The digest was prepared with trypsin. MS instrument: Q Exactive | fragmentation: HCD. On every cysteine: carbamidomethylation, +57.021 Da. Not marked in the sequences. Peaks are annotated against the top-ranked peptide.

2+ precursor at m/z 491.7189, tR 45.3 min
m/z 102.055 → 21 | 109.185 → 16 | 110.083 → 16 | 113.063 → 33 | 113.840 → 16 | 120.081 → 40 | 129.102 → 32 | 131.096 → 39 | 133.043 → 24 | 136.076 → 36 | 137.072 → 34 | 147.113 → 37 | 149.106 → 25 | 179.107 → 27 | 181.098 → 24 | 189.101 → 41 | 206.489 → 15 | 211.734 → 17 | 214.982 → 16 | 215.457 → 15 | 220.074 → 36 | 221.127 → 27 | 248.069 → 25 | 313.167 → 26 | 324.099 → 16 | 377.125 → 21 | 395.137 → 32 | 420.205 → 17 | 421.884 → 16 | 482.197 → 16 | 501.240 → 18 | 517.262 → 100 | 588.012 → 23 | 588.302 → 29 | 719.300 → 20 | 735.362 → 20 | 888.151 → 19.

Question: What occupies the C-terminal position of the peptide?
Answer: Lysine, written K.

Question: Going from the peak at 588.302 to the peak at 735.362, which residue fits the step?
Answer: The difference is 147.060, which corresponds to phenylalanine (F), residue mass 147.068.

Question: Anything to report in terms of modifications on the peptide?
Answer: Modifications to report: none.

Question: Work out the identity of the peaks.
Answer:
147.113 y1
420.205 y4
517.262 y5
588.302 y6
735.362 y7
248.069 b2
395.137 b3
129.102 y1-H2O
377.125 b3-H2O
133.043 a1
220.074 a2
102.055 immonium E
120.081 immonium F

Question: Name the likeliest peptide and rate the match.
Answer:
#1 CSFAPGSEK (prob. 99%)

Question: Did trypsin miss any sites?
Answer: No, none.

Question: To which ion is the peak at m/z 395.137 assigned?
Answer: m/z 395.137 is assigned as b3, that is, the first 3 residues (CSF), charge 1+.

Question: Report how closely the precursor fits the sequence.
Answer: Error in ppm: +0.7 (calculated m/z 491.7186).